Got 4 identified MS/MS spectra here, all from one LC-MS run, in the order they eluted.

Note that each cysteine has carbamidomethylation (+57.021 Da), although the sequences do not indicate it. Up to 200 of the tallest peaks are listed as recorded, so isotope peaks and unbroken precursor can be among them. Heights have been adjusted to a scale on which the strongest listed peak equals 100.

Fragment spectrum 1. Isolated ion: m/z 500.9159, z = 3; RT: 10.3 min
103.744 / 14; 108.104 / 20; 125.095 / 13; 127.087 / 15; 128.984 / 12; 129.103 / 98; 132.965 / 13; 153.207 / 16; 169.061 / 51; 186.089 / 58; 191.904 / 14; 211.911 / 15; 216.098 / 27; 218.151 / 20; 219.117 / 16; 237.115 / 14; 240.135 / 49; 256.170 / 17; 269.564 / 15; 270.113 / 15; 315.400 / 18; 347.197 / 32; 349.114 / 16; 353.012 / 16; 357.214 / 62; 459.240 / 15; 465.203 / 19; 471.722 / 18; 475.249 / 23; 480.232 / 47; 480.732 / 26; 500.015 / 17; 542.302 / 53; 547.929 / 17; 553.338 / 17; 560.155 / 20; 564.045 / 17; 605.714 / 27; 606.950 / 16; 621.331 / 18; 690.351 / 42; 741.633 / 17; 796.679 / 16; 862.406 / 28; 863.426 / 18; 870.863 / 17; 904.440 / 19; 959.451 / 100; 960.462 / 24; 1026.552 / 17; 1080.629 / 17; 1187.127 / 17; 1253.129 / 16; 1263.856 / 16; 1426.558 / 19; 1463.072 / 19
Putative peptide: GQEKVPGDSQQEAK
Est. probability: 0.99
Species: Homo sapiens
Stretches of unproven order: G1-Q2, E3-V5, G7-D8, S9-Q10, A13-K14
Annotated peaks: 129.103 is y1-H2O; 169.061 is b2-NH3; 186.089 is b2; 218.151 is y2; 270.113 is int(PGD); 347.197 is y3; 471.722 is y9-NH3++; 475.249 is y4; 480.232 is y9++; 480.732 is y9++ 13C; 542.302 is b5; 621.331 is b6-H2O; 690.351 is y6; 862.406 is y8; 959.451 is y9; 960.462 is y9 13C

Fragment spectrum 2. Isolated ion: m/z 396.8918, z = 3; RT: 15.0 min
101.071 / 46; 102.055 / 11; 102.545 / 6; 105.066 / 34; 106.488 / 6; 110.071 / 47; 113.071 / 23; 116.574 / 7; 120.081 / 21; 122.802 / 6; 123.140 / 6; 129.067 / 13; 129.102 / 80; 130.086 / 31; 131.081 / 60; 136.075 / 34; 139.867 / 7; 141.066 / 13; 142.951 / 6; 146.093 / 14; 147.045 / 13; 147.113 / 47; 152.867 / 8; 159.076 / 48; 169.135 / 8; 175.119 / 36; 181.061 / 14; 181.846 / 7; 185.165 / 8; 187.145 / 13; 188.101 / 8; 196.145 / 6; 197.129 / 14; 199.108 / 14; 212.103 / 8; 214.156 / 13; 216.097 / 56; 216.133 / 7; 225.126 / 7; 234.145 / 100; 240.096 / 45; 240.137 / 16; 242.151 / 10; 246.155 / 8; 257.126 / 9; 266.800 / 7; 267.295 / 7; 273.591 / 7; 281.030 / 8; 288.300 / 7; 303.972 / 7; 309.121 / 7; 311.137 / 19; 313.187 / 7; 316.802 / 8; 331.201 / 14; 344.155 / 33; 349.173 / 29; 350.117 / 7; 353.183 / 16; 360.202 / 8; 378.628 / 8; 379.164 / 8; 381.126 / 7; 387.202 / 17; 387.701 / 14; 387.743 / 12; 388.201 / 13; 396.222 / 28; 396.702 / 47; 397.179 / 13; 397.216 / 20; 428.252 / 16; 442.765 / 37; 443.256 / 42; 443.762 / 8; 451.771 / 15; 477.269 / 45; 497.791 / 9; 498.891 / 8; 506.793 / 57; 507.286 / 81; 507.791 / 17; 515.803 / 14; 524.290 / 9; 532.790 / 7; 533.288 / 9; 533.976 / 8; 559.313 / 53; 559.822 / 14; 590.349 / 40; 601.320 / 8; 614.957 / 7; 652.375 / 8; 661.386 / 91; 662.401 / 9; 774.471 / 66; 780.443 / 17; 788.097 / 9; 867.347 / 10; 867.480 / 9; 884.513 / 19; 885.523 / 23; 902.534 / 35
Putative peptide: ASQQLALKDSK
Est. probability: 0.99
Species: Homo sapiens
Stretches of unproven order: none
Annotated peaks: 101.071 is imm Q; 129.102 is y1-H2O; 130.086 is y1-NH3; 131.081 is a2; 141.066 is b2-H2O; 147.113 is y1; 159.076 is b2; 214.156 is int(QL-CO); 216.097 is int(SQ); 216.133 is y2-H2O; 234.145 is y2; 242.151 is int(QL); 257.126 is int(QQ); 313.187 is int(QLA); 331.201 is y6++; 344.155 is int(SQQ); 349.173 is y3; 387.743 is y7++; 428.252 is int(ALKD); 442.765 is y8-H2O++; 443.256 is y8-NH3++; 443.762 is y8-NH3++ 13C; 451.771 is y8++; 477.269 is y4; 506.793 is y9-H2O++; 507.286 is y9-NH3++; 507.791 is y9-NH3++ 13C; 515.803 is y9++; 559.313 is y10++; 590.349 is y5; 661.386 is y6; 774.471 is y7; 884.513 is y8-H2O; 885.523 is y8-NH3; 902.534 is y8

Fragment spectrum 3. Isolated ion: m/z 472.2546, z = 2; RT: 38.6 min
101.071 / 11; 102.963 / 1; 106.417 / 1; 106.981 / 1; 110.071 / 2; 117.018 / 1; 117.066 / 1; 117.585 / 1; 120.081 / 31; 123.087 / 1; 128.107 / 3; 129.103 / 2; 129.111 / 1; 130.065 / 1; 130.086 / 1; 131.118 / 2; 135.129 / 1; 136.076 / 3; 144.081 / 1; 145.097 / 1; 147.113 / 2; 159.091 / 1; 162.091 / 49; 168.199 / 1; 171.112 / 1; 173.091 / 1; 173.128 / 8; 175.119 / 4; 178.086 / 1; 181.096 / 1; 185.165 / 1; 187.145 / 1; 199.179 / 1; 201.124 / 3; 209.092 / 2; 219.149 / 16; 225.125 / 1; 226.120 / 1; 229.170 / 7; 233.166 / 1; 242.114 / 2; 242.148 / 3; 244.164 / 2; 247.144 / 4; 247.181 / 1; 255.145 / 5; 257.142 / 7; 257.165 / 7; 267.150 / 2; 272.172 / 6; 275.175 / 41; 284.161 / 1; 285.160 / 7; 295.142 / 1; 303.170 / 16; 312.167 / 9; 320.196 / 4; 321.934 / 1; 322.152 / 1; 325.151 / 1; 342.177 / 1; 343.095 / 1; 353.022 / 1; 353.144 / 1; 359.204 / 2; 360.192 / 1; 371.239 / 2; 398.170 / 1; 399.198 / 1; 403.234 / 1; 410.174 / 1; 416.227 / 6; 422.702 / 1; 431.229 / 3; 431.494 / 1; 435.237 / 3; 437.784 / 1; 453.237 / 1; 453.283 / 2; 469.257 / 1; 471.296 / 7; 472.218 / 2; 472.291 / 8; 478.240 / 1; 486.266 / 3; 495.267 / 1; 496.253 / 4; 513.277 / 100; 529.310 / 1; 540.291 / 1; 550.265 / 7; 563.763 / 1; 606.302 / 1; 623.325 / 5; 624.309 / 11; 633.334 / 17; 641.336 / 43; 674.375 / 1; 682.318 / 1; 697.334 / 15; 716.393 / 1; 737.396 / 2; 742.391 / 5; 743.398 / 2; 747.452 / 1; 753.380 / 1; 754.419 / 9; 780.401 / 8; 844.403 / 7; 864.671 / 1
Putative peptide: (+42.01)-FLQPGSPR
Est. probability: 0.99
Stretches of unproven order: none
Annotated peaks: 101.071 is imm Q; 120.081 is imm F; 162.091 is a1; 175.119 is y1; 226.120 is int(QP); 242.114 is int(PGS); 242.148 is int(LQ); 255.145 is y2-NH3; 257.142 is y5++; 272.172 is y2; 275.175 is a2; 285.160 is b2-H2O; 303.170 is b2; 312.167 is y6-H2O++; 342.177 is y3-NH3; 359.204 is y3; 399.198 is y4-NH3; 403.234 is a3; 416.227 is y4; 431.229 is b3; 495.267 is y5-H2O; 496.253 is y5-NH3; 513.277 is y5; 623.325 is y6-H2O; 624.309 is y6-NH3; 641.336 is y6; 737.396 is y7-NH3; 754.419 is y7

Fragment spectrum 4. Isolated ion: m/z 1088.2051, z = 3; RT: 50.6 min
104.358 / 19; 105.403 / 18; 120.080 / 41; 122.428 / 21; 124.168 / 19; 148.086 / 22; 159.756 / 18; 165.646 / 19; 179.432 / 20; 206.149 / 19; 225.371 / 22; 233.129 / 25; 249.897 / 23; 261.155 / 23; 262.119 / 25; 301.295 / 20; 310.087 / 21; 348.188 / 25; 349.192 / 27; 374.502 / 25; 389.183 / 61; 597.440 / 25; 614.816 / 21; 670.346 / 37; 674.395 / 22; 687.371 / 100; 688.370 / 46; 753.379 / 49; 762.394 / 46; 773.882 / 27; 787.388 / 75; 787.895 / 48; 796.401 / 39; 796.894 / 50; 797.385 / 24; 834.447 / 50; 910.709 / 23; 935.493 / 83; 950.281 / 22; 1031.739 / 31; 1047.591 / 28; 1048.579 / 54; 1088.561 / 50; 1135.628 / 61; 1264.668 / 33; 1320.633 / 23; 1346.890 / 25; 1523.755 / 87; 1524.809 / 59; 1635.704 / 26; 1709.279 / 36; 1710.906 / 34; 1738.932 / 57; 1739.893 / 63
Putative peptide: FNVLHWHIVDDQSFPYQSITFPELSNK at M+1
Est. probability: 0.85
Species: Homo sapiens
Stretches of unproven order: F1-N2, V3-S13, P15-S18, P22-L24, N26-K27
Annotated peaks: 120.080 is imm F; 261.155 is y2; 262.119 is b2; 348.188 is y3; 389.183 is int(PYQ); 670.346 is y6-NH3; 687.371 is y6; 688.370 is y6 13C; 753.379 is y13-H2O++; 762.394 is y13++; 787.388 is b13-H2O++; 787.895 is b13-H2O++ 13C; 796.401 is b13++; 834.447 is y7; 935.493 is y8; 1048.579 is y9; 1523.755 is y13; 1739.893 is y15-H2O

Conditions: Origin (species): Homo sapiens. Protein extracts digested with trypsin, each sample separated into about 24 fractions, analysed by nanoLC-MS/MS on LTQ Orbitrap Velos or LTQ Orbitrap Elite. Proteins were cut into peptides with trypsin. For these spectra the fragmentation method was HCD.